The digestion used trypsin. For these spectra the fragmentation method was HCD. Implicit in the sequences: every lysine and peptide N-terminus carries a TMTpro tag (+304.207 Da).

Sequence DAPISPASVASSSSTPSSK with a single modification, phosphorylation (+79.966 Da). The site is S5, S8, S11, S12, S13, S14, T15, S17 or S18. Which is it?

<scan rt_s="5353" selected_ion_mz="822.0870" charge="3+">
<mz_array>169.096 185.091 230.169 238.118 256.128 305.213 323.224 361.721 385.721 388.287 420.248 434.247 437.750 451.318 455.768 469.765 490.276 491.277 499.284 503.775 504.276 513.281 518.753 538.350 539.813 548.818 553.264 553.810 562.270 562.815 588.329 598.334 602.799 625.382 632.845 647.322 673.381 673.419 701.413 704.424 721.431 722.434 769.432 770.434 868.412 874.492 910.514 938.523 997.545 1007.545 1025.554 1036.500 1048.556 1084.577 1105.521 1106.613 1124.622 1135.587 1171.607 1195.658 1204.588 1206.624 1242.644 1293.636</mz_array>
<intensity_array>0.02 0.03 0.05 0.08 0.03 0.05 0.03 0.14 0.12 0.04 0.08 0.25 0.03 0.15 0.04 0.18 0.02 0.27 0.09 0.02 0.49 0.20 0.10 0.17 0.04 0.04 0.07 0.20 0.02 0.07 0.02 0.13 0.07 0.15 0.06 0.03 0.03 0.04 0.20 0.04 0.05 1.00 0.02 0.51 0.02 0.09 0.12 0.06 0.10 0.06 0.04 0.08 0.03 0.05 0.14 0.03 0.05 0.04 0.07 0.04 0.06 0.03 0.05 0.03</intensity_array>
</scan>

It is S5, and not S8, that fits b5 at 868.412 and b7 at 1036.500. Ion evidence (b7 at 1036.500, y9 at 1171.607 and y10 at 1242.644) fits S5, not S11. Take b7 at 1036.500, y9 at 1171.607 and y10 at 1242.644: this evidence fits S5 and not S12. The site is S5, and the peptide is written DAPIS[Phospho]PASVASSSSTPSSK.

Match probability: 0.99
Explained peaks:
169.096	int(AP)
185.091	int(PS)
238.118	int(PAS-H2O)
256.128	int(PAS)
305.213	whole tag
361.721	y4++
451.318	y1
490.276	y7-H2O++
491.277	b2
538.350	y2
588.329	b3
625.382	y3
673.419	a4
701.413	b4
704.424	y4-H2O
722.434	y4
770.434	b5-H3PO4
868.412	b5
910.514	y6
938.523	b7-H3PO4
997.545	y7
1025.554	b8-H3PO4
1036.500	b7
1084.577	y8
1105.521	b8-H2O
1124.622	b9-H3PO4
1171.607	y9
1195.658	b10-H3PO4
1204.588	b9-H2O
1242.644	y10
1293.636	b10